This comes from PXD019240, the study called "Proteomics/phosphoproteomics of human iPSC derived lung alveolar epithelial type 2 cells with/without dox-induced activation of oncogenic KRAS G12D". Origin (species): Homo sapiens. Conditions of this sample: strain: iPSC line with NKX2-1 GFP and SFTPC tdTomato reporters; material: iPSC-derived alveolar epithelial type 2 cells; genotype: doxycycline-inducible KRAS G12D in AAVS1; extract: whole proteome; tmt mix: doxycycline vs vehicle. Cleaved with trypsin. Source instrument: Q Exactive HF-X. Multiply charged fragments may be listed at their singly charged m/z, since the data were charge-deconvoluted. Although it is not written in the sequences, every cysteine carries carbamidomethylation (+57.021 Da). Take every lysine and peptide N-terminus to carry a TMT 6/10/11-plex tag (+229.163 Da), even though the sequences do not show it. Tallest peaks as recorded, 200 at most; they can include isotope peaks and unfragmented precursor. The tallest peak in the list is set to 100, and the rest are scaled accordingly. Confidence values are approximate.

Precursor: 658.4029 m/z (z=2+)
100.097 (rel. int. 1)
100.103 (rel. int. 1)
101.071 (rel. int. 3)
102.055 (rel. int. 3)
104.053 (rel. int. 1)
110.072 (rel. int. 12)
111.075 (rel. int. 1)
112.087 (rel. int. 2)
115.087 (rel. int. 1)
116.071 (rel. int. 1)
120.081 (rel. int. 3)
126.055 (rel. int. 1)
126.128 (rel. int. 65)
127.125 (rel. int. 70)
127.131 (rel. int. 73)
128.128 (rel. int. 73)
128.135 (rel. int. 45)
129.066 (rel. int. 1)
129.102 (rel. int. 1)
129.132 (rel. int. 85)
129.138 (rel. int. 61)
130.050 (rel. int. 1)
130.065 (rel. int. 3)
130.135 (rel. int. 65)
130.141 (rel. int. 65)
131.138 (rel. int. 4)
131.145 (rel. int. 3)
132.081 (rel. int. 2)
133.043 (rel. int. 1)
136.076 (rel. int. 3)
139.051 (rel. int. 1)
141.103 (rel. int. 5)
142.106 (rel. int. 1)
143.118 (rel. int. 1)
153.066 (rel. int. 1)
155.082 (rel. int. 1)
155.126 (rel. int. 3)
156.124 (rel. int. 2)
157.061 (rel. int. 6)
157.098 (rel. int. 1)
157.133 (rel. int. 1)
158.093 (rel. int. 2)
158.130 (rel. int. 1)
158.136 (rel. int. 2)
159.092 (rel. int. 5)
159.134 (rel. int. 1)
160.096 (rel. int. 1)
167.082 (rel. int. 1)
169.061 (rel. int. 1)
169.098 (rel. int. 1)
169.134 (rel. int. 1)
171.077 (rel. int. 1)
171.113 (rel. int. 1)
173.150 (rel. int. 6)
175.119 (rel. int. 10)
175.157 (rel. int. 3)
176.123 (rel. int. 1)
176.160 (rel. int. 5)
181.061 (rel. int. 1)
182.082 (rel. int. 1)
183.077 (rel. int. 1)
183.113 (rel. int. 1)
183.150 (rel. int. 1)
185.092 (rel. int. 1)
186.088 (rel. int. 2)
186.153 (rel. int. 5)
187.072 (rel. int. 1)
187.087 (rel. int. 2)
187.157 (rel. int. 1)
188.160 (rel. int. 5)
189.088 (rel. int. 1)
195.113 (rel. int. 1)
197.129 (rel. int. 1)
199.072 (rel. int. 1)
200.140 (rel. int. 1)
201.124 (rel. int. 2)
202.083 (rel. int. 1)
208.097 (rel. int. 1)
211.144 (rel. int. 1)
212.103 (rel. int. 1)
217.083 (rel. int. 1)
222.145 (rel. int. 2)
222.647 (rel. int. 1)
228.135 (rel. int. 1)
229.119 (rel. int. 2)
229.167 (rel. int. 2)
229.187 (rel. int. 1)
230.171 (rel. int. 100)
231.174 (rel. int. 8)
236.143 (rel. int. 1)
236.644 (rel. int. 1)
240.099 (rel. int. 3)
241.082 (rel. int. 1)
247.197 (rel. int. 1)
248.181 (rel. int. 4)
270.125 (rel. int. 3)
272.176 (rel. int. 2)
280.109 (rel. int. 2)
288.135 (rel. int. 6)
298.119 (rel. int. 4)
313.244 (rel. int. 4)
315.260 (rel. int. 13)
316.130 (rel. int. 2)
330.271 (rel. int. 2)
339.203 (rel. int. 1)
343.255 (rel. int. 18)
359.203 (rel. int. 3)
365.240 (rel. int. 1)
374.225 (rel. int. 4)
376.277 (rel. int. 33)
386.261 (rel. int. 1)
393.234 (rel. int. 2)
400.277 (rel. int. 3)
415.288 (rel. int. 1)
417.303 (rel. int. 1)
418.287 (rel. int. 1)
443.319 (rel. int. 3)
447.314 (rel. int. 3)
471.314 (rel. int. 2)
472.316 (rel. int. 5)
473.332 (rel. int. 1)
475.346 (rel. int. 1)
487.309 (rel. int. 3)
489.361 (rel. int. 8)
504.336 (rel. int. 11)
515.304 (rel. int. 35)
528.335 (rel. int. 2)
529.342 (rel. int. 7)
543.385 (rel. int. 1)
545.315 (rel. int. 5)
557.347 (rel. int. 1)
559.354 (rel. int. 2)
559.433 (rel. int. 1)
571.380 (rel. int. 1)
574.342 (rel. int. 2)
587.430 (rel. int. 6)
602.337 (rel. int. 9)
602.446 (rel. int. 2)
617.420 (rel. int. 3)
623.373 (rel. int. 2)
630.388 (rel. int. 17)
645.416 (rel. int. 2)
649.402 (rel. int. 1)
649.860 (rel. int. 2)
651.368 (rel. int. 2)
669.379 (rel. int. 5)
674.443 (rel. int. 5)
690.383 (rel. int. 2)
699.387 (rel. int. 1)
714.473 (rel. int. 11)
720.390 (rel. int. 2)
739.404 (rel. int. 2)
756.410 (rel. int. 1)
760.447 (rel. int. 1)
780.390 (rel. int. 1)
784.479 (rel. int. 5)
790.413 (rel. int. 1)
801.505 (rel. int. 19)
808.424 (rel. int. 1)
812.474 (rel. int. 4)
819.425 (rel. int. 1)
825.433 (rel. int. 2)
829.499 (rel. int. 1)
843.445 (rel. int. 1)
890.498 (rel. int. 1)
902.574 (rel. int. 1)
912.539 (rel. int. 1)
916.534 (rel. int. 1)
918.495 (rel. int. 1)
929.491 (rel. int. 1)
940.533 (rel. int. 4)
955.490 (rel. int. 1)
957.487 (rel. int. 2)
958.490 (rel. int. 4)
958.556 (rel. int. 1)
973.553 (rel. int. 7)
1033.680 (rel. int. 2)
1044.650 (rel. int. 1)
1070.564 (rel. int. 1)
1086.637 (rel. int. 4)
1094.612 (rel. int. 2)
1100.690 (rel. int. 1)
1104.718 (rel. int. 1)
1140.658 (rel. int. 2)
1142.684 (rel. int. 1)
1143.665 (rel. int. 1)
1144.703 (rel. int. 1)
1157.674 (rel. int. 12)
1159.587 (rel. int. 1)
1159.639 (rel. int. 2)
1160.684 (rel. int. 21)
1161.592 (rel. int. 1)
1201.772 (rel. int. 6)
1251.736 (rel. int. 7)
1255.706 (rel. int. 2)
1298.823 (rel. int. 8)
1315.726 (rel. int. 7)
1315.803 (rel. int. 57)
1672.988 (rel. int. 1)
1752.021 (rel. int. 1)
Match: LGDSPIQK [0.99]
PTMs: only the fixed ones
Monoisotopic mass: 1314.7913 Da
Mass error: -0.0 ppm
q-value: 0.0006
Protein's organism: Homo sapiens
Neutral mass: 1314.791 Da
Stretches of unproven order: none
Explained peaks: {"230.171": "whole tag", "129.132": "tag reporter", "127.131": "tag reporter", "128.128": "tag reporter", "127.125": "tag reporter", "130.135": "tag reporter", "126.128": "tag reporter", "130.141": "tag reporter", "129.138": "tag reporter", "1315.803": "prec", "128.135": "tag reporter", "515.304": "b3", "376.277": "y1", "801.505": "y5", "343.255": "b1", "315.260": "a1", "714.473": "y4", "504.336": "y2", "602.337": "b4", "231.174": "whole tag isotope", "973.553": "y7", "784.479": "y5-NH3", "812.474": "b6", "131.138": "tag reporter", "940.533": "b7", "400.277": "b2", "101.071": "Q immonium", "617.420": "y3", "131.145": "tag reporter", "487.309": "a3", "574.342": "a4", "649.402": "prec-H2O++", "339.203": "int PIQ", "916.534": "y6", "699.387": "b5", "912.539": "a7"}